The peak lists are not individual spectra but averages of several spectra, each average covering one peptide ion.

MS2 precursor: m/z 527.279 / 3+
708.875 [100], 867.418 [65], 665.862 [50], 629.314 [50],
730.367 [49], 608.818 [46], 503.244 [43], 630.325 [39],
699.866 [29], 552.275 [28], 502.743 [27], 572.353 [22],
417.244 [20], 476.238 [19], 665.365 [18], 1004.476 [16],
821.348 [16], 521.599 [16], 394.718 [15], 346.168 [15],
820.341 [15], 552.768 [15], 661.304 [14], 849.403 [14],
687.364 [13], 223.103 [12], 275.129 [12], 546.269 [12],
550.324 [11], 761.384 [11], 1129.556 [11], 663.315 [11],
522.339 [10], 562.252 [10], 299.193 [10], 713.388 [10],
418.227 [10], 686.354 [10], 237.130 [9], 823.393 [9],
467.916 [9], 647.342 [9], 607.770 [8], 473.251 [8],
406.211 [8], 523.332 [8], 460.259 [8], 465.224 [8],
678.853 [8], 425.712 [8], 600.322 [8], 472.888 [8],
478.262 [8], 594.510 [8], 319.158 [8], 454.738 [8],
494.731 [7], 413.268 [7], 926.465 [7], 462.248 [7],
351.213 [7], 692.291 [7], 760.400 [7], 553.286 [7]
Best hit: YSLLVHHTPDELR, probability 0.99
Modified residues: none; Molecular formula: C71H110N20O21; Calculated monoisotopic mass: 1578.8154 Da; Matched intensity: 54%
What each peak is:
mz,ion
223.103,a2
237.130,int. VH
346.168,b3-H2O
406.211,y10+++
413.268,int. SLLV
417.244,y3
502.743,y8++
521.599,precursor-NH3+++
552.275,y9++
552.768,y9++ isotope
608.818,y10++
629.314,y5
630.325,y5 isotope
665.365,y11++
699.866,y12-H2O++
708.875,y12++
713.388,b6
730.367,y6
849.403,y7-H2O
867.418,y7
1004.476,y8

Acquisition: The sample was sourced from Zea mays. Fragmentation mode: CID.